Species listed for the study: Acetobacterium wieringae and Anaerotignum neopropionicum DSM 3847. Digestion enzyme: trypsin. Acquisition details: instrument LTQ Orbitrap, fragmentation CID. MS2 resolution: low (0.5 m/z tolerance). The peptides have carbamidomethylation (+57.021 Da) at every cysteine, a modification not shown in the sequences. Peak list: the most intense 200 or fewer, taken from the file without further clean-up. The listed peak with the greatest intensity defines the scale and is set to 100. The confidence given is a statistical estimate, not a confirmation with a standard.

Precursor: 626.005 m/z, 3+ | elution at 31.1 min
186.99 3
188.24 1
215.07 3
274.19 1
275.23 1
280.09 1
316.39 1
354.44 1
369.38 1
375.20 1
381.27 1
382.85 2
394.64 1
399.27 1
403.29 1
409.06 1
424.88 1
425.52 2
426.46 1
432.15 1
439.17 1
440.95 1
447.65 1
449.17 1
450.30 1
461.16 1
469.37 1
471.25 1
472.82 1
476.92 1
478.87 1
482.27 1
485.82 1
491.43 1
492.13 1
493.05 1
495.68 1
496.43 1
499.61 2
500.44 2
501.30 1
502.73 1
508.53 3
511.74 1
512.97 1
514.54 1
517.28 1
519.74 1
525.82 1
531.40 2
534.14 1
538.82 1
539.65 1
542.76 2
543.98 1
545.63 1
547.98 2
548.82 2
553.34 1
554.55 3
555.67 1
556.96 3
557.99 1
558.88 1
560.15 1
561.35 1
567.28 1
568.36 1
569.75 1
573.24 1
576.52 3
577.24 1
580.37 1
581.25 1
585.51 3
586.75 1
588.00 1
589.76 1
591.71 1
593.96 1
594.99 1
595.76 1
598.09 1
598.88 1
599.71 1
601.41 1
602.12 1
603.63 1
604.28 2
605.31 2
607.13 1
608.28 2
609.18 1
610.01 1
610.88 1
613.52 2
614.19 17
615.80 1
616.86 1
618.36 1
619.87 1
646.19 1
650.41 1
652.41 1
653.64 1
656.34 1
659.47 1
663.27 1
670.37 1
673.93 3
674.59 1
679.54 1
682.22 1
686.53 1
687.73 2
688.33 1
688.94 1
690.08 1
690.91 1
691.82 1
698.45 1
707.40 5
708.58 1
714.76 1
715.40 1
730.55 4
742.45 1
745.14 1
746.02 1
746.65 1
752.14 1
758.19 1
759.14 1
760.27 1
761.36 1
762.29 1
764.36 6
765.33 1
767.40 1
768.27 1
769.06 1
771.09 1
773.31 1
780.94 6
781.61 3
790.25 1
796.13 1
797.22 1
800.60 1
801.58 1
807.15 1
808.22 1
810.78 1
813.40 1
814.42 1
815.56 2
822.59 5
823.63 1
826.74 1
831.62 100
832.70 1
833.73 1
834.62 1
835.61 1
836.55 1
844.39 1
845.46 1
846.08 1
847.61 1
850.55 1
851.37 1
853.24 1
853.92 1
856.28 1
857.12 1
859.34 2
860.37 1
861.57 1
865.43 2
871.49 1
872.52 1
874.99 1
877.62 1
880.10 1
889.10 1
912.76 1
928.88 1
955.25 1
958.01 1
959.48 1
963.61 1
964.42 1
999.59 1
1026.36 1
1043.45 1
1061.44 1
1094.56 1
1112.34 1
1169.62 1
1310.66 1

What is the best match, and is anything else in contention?
TITTLREPSLGPCFGVK (0.99)

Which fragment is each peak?
m/z 707.40: y6+
m/z 764.36: y7+
m/z 531.40: y10++
m/z 673.93: y12++
m/z 730.55: y13++
m/z 780.94: y14++
m/z 831.62: y15++
m/z 215.07: b2+
m/z 556.96: b10++
m/z 585.51: b11++
m/z 822.59: y15-H2O++
m/z 547.98: b10-H2O++
m/z 576.52: b11-H2O++
m/z 186.99: a2+
m/z 708.58: y6+ 13C
m/z 765.33: y7+ 13C

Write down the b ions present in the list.
b2, b10 and b11.

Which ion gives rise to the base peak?
m/z 831.62 is identified as y15++, representing the last 15 residues (TTLREPSLGPCFGVK), charge 2+.

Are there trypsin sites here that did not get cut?
1 skipped, after R6.